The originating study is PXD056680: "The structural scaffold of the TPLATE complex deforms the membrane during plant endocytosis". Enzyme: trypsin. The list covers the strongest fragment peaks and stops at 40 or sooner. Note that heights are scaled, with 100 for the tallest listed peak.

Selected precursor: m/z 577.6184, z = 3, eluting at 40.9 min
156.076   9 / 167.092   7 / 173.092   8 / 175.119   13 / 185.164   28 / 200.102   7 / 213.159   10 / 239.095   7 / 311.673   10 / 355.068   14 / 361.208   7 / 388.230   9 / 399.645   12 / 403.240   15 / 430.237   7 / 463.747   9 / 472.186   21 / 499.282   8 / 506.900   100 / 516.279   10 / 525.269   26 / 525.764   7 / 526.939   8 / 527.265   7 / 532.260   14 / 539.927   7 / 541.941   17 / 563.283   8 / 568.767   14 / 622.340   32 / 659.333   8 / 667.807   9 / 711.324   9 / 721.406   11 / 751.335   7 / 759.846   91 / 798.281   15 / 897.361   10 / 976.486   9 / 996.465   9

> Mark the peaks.
175.119 = y1 +R; 388.230 = y3 +VN; 622.340 = y5 +PH; 311.673 = y5^2; 721.406 = y6 +V; 361.208 = y6^2; 996.465 = y8 +C[+57.0215]D; 667.807 = y11^2 +SHN; 711.324 = y12^2 +S; 759.846 = y13^2 +P; 506.900 = y13^3; 213.159 = b2 +IV; 751.335 = y13-17^2; 185.164 = a2; 472.186 = internal-C[+57.0215]DVP

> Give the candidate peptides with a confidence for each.
  IVPSSHNC[+57.0215]DVPHVNR (confidence 99%)